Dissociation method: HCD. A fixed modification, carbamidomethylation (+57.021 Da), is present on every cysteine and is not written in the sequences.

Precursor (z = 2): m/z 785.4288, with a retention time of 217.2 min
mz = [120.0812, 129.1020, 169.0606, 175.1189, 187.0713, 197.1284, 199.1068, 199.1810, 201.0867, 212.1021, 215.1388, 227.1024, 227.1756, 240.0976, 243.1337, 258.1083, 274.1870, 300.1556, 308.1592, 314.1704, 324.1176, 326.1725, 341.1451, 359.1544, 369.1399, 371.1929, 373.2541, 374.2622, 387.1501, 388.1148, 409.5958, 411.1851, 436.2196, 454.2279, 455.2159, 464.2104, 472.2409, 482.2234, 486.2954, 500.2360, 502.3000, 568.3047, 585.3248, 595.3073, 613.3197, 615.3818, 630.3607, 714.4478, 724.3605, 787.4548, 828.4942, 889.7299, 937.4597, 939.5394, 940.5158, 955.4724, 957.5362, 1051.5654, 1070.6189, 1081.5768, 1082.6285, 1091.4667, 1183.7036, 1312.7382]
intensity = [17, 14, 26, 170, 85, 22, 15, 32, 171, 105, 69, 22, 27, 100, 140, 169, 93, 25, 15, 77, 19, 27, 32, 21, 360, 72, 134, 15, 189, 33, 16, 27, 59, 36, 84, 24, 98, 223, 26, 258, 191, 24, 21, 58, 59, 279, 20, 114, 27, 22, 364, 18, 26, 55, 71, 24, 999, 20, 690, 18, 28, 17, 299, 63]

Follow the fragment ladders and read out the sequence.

The precursor is at m/z 785.4288, its charge is 2+, and its neutral mass is 1568.843 Da.

Stepping through the y ions from the C-terminus, beginning from water plus a proton (19.018):
y1 175.1189: +156.1011 = R
y2 274.1870: +99.0681 = V
y3 373.2541: +99.0671 = V
y4 502.3000: +129.0459 = E
y5 615.3818: +113.0818 = L/I
y6 714.4478: +99.0660 = V
y7 828.4942: +114.0464 = N
y8 957.5362: +129.0420 = E
y9 1070.6189: +113.0827 = L/I
y10 1183.7036: +113.0847 = L/I
y11 1312.7382: +129.0346 = E
Interval from the last y ion to the full peptide (MH+): 257.11 = tentatively A + W, or E + Q, order unknown

b ions read from the N-terminal end; the starting point is a proton (1.007):
b 187.0713: +186.0640 = tentatively W, or A + D, or E + G, order unknown
b 258.1083: +71.0370 = A
b 387.1501: +129.0418 = E
b 500.2360: +113.0859 = L/I
b 613.3197: +113.0837 = L/I
b 955.4724: +342.1527 = a stretch of undetermined residues

Partial sequence: (186.0640 Da)AELLENVLEVVR. L is written for L/I.

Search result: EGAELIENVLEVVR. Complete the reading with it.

186.0640: EG, 186.064 by calculation
The peptide's calculated mass is 1568.841 Da.

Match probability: 0.99
What each peak is: 957.5362 is y8 | 1070.6189 is y9 | 828.4942 is y7 | 369.1399 is b4-H2O | 1183.7036 is y10 | 615.3818 is y5 | 500.2360 is b5 | 482.2234 is b5-H2O | 502.3000 is y4 | 387.1501 is b4 | 201.0867 is AE internal | 175.1189 is y1 | 258.1083 is b3 | 243.1337 is EL internal | 373.2541 is y3 | 714.4478 is y6 | 240.0976 is b3-H2O | 472.2409 is a5 | 274.1870 is y2 | 187.0713 is b2 | 314.1704 is AEL internal | 371.1929 is GAEL internal | 940.5158 is y8-NH3 | 215.1388 is EL-CO internal | 1312.7382 is y11 | 613.3197 is b6 | 595.3073 is b6-H2O | 199.1810 is LI-CO internal | 227.1756 is LI internal | 169.0606 is b2-H2O | 937.4597 is b9-H2O | 955.4724 is b9 | 585.3248 is a6 | 359.1544 is a4